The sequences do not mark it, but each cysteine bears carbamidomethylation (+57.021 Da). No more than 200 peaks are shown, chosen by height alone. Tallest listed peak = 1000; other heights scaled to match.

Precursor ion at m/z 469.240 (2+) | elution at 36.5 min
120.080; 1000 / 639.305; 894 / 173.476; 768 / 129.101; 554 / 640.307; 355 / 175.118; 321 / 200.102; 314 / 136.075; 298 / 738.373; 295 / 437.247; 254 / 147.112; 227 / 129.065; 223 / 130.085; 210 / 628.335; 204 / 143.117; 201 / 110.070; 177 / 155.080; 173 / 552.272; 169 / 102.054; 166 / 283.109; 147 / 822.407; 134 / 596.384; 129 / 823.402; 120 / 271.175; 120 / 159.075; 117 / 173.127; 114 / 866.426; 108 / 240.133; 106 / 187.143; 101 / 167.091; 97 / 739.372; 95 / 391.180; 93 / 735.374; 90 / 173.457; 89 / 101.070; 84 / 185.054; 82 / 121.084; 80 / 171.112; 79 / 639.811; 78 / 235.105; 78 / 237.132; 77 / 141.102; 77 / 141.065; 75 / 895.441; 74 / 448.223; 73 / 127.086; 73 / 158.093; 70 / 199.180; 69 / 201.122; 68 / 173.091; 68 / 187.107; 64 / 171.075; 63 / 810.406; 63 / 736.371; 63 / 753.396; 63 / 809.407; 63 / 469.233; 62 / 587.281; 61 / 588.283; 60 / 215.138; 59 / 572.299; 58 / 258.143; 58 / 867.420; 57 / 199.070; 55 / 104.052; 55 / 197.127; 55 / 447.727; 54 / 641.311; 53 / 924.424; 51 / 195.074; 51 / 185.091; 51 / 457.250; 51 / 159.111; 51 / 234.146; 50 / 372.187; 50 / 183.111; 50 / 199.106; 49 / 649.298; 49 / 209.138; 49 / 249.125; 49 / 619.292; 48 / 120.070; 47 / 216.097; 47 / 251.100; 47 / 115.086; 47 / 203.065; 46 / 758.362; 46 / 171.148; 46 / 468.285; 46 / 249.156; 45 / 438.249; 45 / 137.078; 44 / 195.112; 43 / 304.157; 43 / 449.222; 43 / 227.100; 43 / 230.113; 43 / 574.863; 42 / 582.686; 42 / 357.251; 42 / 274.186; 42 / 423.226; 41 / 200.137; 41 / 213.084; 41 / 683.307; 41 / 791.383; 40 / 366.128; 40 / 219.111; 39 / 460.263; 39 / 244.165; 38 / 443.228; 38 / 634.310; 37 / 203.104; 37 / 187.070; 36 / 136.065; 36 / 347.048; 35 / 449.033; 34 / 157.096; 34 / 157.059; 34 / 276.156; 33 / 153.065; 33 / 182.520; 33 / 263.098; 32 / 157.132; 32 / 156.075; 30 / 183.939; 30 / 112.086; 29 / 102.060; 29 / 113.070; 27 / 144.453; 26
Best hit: AGAVSDYVR
Estimated confidence: 0.99
Other possibilities: none in contention
Modified residues: none | Elemental formula: C40H64N12O14 | Calculated mass: 936.4665 Da | Stretches of unproven order: none
Annotated peaks: 101.070 [a2], 112.086 [immonium R-NH3], 129.065 [b2], 136.075 [immonium Y], 137.078 [immonium Y M+1], 158.093 [y1-NH3], 175.118 [y1], 200.102 [b3], 240.133 [internal-AVS-H2O], 258.143 [internal-AVS], 274.186 [y2], 366.128 [internal-SDY], 437.247 [y3], 438.249 [y3 M+1], 552.272 [y4], 639.305 [y5], 640.307 [y5 M+1], 641.311 [y5 M+2], 738.373 [y6], 739.372 [y6 M+1], 809.407 [y7], 810.406 [y7 M+1], 866.426 [y8]

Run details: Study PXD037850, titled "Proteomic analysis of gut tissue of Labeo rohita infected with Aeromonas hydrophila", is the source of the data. Origin (species): Labeo rohita. Sample conditions: material: intestine tissue; treatment: vehicle (PBS injection); time: 48 hours post infection. Protease: trypsin. The instrument in this experiment was Orbitrap Fusion; ions were fragmented by HCD.